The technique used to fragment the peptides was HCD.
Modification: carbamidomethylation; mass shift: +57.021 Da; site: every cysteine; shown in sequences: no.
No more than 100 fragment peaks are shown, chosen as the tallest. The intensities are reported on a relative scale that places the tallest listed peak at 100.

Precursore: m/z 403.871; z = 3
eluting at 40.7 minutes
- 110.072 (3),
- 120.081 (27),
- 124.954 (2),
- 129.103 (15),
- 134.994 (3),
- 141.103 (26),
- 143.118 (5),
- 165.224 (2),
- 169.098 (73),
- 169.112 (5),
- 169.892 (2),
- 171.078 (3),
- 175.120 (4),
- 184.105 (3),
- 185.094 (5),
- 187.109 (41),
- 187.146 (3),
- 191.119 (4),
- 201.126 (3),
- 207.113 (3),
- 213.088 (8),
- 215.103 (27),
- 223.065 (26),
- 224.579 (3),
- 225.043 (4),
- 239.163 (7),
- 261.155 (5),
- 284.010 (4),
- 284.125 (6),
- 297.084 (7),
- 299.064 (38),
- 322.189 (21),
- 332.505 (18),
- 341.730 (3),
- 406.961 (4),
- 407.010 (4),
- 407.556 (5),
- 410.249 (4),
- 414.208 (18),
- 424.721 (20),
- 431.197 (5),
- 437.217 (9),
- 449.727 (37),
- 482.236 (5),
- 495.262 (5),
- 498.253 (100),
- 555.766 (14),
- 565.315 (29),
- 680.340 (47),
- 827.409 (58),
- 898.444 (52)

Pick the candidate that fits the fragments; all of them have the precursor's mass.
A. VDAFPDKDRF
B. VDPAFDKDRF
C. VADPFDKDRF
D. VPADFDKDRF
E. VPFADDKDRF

Answer B: VDPAFDKDRF.

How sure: secure
Annotated peaks:
m/z 322.19: y2
m/z 437.22: y3
m/z 565.32: y4
m/z 680.34: y5
m/z 827.41: y6
m/z 414.21: y6++
m/z 898.44: y7
m/z 449.73: y7++
m/z 498.25: y8++
m/z 332.51: y8+++
m/z 555.77: y9++
m/z 215.10: b2
m/z 187.11: a2
m/z 141.10: int PA-CO
m/z 169.10: int PA
m/z 185.09: int DP-CO
m/z 213.09: int DP
m/z 284.13: int DPA
m/z 431.20: int DPAF
m/z 120.08: imm(F)